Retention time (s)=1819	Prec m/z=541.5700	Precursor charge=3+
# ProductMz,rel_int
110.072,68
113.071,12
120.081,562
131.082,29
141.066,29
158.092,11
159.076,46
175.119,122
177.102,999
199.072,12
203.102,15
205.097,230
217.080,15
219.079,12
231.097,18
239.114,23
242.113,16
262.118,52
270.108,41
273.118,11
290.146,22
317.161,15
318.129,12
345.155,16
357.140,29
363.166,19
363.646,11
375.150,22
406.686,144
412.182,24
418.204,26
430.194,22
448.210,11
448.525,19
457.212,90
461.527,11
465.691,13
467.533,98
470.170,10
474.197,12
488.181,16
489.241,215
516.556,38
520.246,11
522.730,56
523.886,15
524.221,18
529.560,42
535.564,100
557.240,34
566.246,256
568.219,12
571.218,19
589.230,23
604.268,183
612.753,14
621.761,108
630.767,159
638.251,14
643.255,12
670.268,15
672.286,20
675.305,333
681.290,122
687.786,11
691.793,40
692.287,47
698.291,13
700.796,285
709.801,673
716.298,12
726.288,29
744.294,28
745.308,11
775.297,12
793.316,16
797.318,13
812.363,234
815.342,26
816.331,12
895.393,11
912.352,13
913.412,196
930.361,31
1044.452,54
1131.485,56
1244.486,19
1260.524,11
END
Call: GFGTESMTHADAQDR
Confidence in the match: highly likely, 90%
Alternative assignments: none in contention
Mods: none; Molecular formula: C65H99N21O26S; Error: +5.6 ppm; Intensity explained: 86%; Bond coverage: 13 of 14; Protein: PDZ and LIM domain protein 3 (PDLIM3, Q53GG5); Location: 54-68; Observed mass: 1621.688 Da; Order not fixed by the main ion series: G1-F2
Assigned peaks: 177.102 (a2) | 709.801 (y13 2+) | 120.081 (imm F) | 675.305 (y6) | 700.796 (y13-H2O 2+) | 566.246 (y10 2+) | 812.363 (y7) | 205.097 (b2) | 489.241 (y4) | 913.412 (y8) | 604.268 (y5) | 630.767 (y11 2+) | 406.686 (y7 2+) | 681.290 (y12 2+) | 175.119 (y1) | 621.761 (y11-H2O 2+) | 535.564 (precursor-H2O 3+) | 457.212 (y8 2+) | 110.072 (imm H) | 522.730 (y9 2+) | 1131.485 (y10) | 1044.452 (y9) | 262.118 (b3) | 159.076 (int. GT) | 557.240 (y10-H2O 2+) | 131.082 (int. GT-CO) | 141.066 (int. GT-H2O) | 418.204 (y3) | 239.114 (int. TH) | 290.146 (y2) | 375.150 (int. GTES) | 672.286 (y12-H2O 2+) | 363.166 (b4) | 231.097 (int. TE) | 345.155 (b4-H2O) | 793.316 (b8-H2O) | 203.102 (int. TE-CO) | 217.080 (int. ES) | 465.691 (b9-H2O 2+) | 318.129 (int. TES) | 219.079 (int. SM) | 474.197 (b5-H2O) | 199.072 (int. ES-H2O) | 1260.524 (y11) | 158.092 (y1-NH3) | 273.118 (y2-NH3)

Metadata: The sample material stems from Homo sapiens. Fragment ions were generated by HCD.